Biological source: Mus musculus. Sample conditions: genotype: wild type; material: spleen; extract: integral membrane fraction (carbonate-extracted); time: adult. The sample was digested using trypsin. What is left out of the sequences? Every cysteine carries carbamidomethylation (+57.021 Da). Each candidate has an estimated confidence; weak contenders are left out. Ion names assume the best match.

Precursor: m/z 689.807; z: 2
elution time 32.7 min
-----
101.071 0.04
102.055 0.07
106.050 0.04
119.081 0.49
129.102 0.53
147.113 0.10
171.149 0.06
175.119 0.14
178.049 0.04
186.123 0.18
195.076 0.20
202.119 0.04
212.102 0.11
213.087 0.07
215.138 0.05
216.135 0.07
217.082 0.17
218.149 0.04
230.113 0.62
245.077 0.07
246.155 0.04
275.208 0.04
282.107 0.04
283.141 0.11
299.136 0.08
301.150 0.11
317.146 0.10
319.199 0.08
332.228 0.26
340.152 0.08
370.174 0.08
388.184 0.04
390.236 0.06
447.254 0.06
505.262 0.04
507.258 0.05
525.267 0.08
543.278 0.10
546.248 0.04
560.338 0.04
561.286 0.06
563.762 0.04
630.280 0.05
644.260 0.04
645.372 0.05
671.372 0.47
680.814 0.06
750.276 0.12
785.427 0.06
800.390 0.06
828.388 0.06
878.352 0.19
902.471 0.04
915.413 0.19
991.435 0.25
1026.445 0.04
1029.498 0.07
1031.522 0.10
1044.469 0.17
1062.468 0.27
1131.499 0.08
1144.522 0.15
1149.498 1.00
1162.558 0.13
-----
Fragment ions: 106.050 is y1 +S | 878.352 is y7 | 991.435 is y8 +L | 1062.468 is y9 +A | 1149.498 is y10 +S | 230.113 is b2 +TQ | 317.146 is b3 +S | 388.184 is b4 +A | 785.427 is b7 +LQR | 1029.498 is b9 +DE | 1144.522 is b10 +D | 217.082 is y2-H2O | 1044.469 is y9-H2O | 1131.499 is y10-H2O | 630.280 is y11-H2O++ | 212.102 is b2-H2O | 213.087 is b2-NH3 | 299.136 is b3-H2O | 370.174 is b4-H2O | 563.762 is b10-H2O++ | 202.119 is a2 | 680.814 is precursor-H2O++ | 245.077 is int. DE | 101.071 is imm(Q) | 102.055 is imm(E)
Peptide: TQSALQRDEDES
Reliability: 0.99
Elemental formula: C53H87N17O26
Monoisotopic mass: 1377.6008 Da
Matched intensity: 47%
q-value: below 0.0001
Source protein: Killer cell lectin-like receptor 2 (Klra2, Q60660)
Protein positions: 277-288
Taxon: Mus musculus
Order not fixed by the main ion series: T1-Q2, Q6-R7, D8-E9